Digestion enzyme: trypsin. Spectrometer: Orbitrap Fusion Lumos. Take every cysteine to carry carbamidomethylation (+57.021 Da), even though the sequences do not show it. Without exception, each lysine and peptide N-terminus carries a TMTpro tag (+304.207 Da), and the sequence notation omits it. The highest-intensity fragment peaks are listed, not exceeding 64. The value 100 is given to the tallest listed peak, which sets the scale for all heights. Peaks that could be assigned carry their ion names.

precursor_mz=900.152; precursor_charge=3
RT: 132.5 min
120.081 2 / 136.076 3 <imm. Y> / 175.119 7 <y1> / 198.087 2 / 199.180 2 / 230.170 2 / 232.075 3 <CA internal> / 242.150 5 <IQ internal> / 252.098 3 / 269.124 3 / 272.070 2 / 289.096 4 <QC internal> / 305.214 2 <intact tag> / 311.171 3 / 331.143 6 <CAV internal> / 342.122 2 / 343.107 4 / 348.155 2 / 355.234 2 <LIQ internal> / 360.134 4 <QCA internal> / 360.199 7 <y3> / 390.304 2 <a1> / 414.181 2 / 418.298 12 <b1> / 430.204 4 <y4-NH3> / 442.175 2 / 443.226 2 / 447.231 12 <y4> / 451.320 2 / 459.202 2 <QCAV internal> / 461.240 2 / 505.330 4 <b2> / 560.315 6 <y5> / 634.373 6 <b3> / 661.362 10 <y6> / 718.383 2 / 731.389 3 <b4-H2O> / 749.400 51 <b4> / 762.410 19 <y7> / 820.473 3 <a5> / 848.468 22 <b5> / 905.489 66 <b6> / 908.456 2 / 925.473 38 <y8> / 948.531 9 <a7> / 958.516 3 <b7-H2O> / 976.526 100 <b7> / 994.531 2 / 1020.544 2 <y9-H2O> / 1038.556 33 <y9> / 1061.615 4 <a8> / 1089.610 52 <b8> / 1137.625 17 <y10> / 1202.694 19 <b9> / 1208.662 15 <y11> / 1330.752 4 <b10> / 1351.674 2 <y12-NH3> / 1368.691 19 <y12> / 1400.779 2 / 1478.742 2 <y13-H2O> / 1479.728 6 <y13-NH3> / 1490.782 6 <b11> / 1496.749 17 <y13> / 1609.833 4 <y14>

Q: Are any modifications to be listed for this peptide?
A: No reportable modification.

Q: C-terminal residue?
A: R, arginine.

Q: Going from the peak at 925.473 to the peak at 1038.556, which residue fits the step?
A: Delta = 113.083; match: leucine or isoleucine (L/I) (residue mass 113.084).

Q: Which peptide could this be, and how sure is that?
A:
- LSEDVGALIQCAVLYTTISGQR, very high, 99%

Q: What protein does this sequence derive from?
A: SEC24 homolog D, COPII coat complex component (Sec24d, Q6NXL1), residues 737 to 758.